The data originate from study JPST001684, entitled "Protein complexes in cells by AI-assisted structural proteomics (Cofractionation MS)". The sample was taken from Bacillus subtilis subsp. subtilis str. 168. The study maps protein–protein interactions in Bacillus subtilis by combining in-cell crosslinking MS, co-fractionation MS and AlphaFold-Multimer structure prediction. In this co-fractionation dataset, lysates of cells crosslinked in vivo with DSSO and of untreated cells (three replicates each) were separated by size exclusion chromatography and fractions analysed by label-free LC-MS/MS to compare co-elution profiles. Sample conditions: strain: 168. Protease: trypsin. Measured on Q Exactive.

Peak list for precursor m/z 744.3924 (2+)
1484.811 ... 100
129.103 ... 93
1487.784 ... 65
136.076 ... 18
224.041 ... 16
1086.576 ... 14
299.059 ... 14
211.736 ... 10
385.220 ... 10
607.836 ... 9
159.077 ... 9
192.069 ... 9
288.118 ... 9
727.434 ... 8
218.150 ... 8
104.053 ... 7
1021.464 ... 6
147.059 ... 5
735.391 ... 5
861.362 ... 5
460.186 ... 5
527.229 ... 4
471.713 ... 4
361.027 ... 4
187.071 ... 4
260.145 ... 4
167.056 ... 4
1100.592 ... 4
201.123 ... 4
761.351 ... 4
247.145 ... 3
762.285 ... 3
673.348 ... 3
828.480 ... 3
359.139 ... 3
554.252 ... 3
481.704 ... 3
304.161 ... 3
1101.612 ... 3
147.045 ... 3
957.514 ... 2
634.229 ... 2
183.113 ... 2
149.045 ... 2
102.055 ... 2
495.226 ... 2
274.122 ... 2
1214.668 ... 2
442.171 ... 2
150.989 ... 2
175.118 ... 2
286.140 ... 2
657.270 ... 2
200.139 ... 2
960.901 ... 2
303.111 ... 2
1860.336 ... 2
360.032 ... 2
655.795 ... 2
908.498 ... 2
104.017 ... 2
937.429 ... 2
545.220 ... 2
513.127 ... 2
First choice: AAMKEETPLGLEAK (confidence 0.90)
Modified residues: none
Elemental formula: C64H110N16O22S
Calculated monoisotopic mass: 1486.7701 Da
Share of listed intensity explained: 44%
Bonds covered: 7 of 13
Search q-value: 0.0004
Order not shown by the fragments: P8-E12, A13-K14
Ion assignments:
102.055,immonium E
104.053,immonium M
129.103,y1-H2O
200.139,y2-H2O
201.123,y2-NH3
218.150,y2
274.122,b3
607.836,y11 2+
673.348,y12 2+
727.434,y7
735.391,precursor-H2O 2+
761.351,b7
828.480,y8
957.514,y9
1086.576,y10
1214.668,y11
1487.784,precursor